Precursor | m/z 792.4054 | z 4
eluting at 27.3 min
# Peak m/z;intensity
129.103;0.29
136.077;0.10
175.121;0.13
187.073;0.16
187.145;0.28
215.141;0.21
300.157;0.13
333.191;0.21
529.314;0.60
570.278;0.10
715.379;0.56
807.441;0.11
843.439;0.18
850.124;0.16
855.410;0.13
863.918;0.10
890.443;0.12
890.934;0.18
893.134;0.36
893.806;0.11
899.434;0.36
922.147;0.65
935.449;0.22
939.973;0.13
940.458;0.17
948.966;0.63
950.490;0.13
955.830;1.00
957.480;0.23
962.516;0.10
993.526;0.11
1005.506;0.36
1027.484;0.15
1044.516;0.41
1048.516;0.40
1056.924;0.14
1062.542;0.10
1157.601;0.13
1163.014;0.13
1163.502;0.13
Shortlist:
* EVGRADGSYIKFDSNSAVLLSNQGEPVGTR	0.90
Modified residues: none | Monoisotopic mass: 3165.5691 Da | Precursor mass error: +7.4 ppm | Share of listed intensity explained: 49% | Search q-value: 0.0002 | Precursor neutral mass: 3165.592 Da | Order not fixed by the main ion series: E1-I10, K11-S16, G24-E25, P26-V27, G28-T29
Assignments: b18 2+ at 948.966 | y5 at 529.314 | y7 at 715.379 | y10 at 1044.516 | b10 at 1048.516 | b17 2+ at 899.434 | b19 2+ at 1005.506 | y9 at 957.480 | y3 at 333.191 | y8 at 843.439 | y9-NH3 at 940.458 | internal-AD at 187.073 | y10-NH3 at 1027.484 | y11 at 1157.601 | y1 at 175.121 | immonium Y at 136.077 | b16 2+ at 863.918

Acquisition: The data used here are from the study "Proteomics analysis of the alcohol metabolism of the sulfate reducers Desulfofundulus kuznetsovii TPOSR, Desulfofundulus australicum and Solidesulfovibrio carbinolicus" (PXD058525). Sample conditions: material: cells; genotype: wild type; treatment: electron donor: ethanol; dose: 20 mM; medium: sulfate basal medium with cobalt and vitamin B12; time: mid-exponential phase. Proteins were subjected to digestion with trypsin. Mass spectrometer Orbitrap Exploris 480, fragmentation HCD.